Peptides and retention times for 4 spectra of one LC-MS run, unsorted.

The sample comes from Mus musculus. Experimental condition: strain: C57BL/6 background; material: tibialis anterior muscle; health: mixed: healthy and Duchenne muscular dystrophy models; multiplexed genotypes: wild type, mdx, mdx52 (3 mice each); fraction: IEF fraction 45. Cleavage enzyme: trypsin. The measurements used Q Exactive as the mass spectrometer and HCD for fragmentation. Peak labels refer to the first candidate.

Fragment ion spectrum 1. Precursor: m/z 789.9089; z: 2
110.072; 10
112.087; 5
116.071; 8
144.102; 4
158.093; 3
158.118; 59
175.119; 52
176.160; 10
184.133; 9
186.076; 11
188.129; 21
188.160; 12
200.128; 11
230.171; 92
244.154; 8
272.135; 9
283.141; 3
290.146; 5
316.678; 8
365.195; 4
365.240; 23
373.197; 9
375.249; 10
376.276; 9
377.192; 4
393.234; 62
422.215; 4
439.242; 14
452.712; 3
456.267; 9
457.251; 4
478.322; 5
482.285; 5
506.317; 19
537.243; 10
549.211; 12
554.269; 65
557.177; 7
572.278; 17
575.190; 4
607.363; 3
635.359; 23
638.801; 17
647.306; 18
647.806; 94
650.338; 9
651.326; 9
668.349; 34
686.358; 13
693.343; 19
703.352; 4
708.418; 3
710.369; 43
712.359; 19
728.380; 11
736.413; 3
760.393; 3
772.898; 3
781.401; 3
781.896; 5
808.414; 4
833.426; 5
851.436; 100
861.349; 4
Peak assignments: 175.119: y_1, 290.146: y_2, 728.380: y_6, 393.234: b_1, 506.317: b_2, 635.359: b_3, 736.413: b_4, 851.436: b_5, 158.093: y_1-NH3, 272.135: y_2-H2O, 710.369: y_6-H2O, 833.426: b_5-H2O, 365.240: a_1, 478.322: a_2, 607.363: a_3, 708.418: a_4, 781.401: prec-NH3^2, 283.141: internal-PAN, 439.242: internal-PANR, 554.269: internal-PANRD, 112.087: imm R-NH3, 230.171: tag ion, 781.896: prec-NH3^2 13C
Possible sequences:
  (+229.16)-YIETDPANRDR (99%)
RT: 23.1 min

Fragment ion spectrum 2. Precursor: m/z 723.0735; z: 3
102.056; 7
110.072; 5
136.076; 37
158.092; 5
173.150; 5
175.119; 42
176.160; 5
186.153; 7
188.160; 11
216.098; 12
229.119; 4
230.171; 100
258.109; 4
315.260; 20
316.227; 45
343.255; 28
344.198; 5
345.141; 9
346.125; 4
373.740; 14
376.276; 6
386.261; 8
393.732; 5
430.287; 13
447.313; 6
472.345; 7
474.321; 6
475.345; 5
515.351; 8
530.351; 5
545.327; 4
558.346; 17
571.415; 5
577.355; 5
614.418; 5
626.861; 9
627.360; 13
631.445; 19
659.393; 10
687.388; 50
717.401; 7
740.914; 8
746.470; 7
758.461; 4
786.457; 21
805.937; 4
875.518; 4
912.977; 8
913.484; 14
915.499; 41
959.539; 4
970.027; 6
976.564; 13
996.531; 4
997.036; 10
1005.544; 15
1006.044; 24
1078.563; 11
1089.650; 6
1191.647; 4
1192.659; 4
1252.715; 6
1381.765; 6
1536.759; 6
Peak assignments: 175.119: y_1, 631.445: y_3, 316.227: y_3^2, 746.470: y_4, 373.740: y_4^2, 875.518: y_5, 976.564: y_6, 1089.650: y_7, 545.327: y_7^2, 1252.715: y_8, 626.861: y_8^2, 1381.765: y_9, 740.914: y_10^2, 912.977: y_13^2, 343.255: b_1, 430.287: b_2, 558.346: b_3, 687.388: b_4, 786.457: b_5, 915.499: b_6, 1078.563: b_7, 1191.647: b_8, 1536.759: b_11, 158.092: y_1-NH3, 515.351: y_2-NH3, 614.418: y_3-NH3, 959.539: y_6-NH3, 315.260: a_1, 530.351: a_3, 659.393: a_4, 758.461: a_5, 717.401: prec-NH3^3, 216.098: internal-SQ, 229.119: internal-EV, 258.109: internal-QE, 345.141: internal-SQE, 346.125: internal-TED, 102.056: imm E, 136.076: imm Y, 230.171: tag ion, 627.360: y_8^2 13C, 913.484: y_13^2 13C, 1192.659: b_8 13C
Possible sequences:
  (+229.16)-LSQEVEYLTEDVK(+229.16)R (99%)
RT: 50.9 min

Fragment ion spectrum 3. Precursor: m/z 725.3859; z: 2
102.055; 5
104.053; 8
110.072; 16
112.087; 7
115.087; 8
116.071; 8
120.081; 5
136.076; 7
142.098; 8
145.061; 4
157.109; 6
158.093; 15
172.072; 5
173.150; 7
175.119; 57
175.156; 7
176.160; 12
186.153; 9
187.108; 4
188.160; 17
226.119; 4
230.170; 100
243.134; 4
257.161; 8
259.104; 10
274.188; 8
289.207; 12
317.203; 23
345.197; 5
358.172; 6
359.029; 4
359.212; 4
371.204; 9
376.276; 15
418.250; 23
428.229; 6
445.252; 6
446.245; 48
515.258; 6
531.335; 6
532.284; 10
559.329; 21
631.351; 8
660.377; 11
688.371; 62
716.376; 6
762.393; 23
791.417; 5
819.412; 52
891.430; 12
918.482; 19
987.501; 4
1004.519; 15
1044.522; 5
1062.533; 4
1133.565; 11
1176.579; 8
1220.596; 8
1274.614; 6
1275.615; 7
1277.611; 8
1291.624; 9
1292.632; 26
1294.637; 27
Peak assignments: 175.119: y_1, 274.188: y_2, 445.252: y_4, 532.284: y_5, 631.351: y_6, 762.393: y_7, 891.430: y_8, 1004.519: y_9, 1133.565: y_10, 317.203: b_1, 446.245: b_2, 559.329: b_3, 688.371: b_4, 819.412: b_5, 918.482: b_6, 1062.533: b_8, 1176.579: b_9, 157.109: y_1-H2O, 158.093: y_1-NH3, 257.161: y_2-NH3, 371.204: y_3-NH3, 515.258: y_5-NH3, 987.501: b_7-H2O, 1044.522: b_8-H2O, 289.207: a_1, 418.250: a_2, 531.335: a_3, 660.377: a_4, 791.417: a_5, 716.376: prec-H2O^2, 145.061: internal-SG, 172.072: internal-GN, 187.108: internal-VS, 243.134: internal-EL, 259.104: internal-SGN, 358.172: internal-VSGN, 102.055: imm E, 104.053: imm M, 112.087: imm R-NH3, 230.170: tag ion
Possible sequences:
  (+229.16)-SELEMVSGNVR (99%)
RT: 38.6 min

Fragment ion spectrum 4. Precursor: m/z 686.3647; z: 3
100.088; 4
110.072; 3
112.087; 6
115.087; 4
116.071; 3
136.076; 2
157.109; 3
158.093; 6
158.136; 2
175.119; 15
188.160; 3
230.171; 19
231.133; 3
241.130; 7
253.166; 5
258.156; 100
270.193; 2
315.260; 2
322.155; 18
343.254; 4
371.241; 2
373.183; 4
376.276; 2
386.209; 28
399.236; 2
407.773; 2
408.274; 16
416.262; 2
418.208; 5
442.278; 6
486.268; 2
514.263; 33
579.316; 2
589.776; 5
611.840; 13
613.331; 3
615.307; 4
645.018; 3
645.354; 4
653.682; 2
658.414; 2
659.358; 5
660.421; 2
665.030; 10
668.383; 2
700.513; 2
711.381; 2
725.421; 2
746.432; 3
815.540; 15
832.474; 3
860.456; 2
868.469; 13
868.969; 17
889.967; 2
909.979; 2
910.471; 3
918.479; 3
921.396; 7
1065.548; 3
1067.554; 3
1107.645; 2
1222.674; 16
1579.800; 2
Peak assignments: 175.119: y_1, 322.155: y_2, 418.208: y_6^2, 343.254: b_1, 700.513: b_2, 815.540: b_3, 408.274: b_3^2, 1107.645: b_5, 1222.674: b_6, 611.840: b_6^2, 668.383: b_7^2, 746.432: b_8^2, 868.469: b_10^2, 157.109: y_1-H2O, 158.093: y_1-NH3, 258.156: y_2-CH4SO, 373.183: y_3-CH4SO, 386.209: y_6-CH4SO^2, 315.260: a_1, 665.030: prec-CH4SO^3, 399.236: internal-LRE, 514.263: internal-EDLR, 112.087: imm R-NH3, 136.076: imm Y, 230.171: tag ion, 868.969: b_10^2 13C
Possible sequences:
  (+229.16)-LK(+229.16)DYEDLREDM(+15.99)R (99%)
RT: 31.5 min